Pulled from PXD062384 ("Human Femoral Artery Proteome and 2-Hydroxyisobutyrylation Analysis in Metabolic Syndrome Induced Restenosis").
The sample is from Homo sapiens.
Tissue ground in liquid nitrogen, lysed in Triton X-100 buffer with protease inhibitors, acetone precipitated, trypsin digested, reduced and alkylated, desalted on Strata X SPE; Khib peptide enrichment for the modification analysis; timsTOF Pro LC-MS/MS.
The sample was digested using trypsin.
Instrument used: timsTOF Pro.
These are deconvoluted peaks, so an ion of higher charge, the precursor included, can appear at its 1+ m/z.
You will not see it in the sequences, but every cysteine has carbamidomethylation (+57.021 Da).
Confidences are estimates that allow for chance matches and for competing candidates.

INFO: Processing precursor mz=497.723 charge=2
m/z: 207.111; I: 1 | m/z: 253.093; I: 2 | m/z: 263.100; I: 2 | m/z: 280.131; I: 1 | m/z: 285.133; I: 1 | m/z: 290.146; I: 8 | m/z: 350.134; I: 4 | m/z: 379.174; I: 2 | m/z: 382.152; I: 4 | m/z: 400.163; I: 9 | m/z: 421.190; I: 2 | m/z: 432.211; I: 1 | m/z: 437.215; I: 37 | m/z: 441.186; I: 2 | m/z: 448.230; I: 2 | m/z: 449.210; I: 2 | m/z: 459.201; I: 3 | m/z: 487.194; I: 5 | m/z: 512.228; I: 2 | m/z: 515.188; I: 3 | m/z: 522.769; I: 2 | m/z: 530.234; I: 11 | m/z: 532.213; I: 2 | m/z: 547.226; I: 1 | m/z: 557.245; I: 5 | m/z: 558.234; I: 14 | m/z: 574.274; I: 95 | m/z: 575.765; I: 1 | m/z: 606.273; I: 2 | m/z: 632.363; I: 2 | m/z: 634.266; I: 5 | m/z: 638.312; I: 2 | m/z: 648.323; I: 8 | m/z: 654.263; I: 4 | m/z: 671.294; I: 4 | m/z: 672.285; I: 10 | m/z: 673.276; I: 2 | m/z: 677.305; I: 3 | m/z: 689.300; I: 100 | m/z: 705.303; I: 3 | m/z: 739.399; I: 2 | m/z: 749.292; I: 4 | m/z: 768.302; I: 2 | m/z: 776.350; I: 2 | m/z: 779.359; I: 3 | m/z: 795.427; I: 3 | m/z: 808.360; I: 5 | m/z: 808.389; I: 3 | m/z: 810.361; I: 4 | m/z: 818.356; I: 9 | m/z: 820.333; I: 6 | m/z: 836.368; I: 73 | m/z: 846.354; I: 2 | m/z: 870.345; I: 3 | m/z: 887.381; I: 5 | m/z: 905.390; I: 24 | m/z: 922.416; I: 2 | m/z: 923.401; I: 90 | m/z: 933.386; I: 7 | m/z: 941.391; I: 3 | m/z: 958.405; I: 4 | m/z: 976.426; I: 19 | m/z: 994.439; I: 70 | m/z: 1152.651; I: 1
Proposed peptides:
  ASFN(deam)HFDR	almost certain
Matched intensity: 81%
Precursor neutral mass: 993.431 Da
Residues the ladder does not order: none
Fragment annotation: y2 +DR at 290.146, y3 +F at 437.215, y4 +H at 574.274, y5 +N(deam) at 689.300, y6 +F at 836.368, y7 +S at 923.401, b5 at 558.234, b6 +F at 705.303, b7 +D at 820.333, y4-NH3 at 557.245, y5-H2O at 671.294, y6-H2O at 818.356, y7-H2O at 905.390, a5 at 530.234, a6 at 677.305, precursor at 994.439, internal-N(deam)H at 253.093, internal-HF at 285.133, internal-SFN(deam) at 350.134, internal-FN(deam)H at 400.163, internal-SFN(deam)H at 487.194, internal-N(deam)HFD at 515.188